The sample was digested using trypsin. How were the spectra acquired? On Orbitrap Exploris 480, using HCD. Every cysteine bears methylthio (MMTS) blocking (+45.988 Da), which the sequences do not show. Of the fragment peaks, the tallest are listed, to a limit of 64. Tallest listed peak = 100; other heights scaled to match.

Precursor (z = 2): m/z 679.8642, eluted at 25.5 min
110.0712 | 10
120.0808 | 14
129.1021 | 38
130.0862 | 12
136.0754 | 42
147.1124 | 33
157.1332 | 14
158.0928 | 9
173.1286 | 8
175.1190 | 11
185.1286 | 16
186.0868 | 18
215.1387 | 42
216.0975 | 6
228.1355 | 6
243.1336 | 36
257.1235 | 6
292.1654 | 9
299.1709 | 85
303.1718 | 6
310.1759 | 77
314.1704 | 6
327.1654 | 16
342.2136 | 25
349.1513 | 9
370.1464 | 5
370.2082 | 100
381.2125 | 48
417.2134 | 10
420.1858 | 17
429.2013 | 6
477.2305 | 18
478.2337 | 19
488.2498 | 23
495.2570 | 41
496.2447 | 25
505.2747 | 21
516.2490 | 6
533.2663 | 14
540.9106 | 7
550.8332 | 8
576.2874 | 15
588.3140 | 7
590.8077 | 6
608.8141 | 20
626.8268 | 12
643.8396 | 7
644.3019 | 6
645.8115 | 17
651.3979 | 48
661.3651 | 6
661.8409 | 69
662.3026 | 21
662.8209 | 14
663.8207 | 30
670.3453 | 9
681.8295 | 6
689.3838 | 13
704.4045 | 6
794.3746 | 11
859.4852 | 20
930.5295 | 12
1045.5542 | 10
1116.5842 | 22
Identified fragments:
y1: 147.11
y5: 477.23
y7: 689.38
y9: 859.49
y10: 930.53
y11: 1045.55
y12: 1116.58
b2: 243.13
b3: 314.17
b4: 429.20
b7: 670.35
y1-H2O: 129.10
y1-NH3: 130.09
a2: 215.14
Possible sequences:
  LEADAGLIVGSDAK - confident
Modifications: none; Molecular formula: C58H99N15O22; Mass error: +3.6 ppm; Backbone bonds with an ion: 7 of 13; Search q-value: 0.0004; Order not shown by the fragments: L1-E2, G6-L7, I8-V9, G10-A13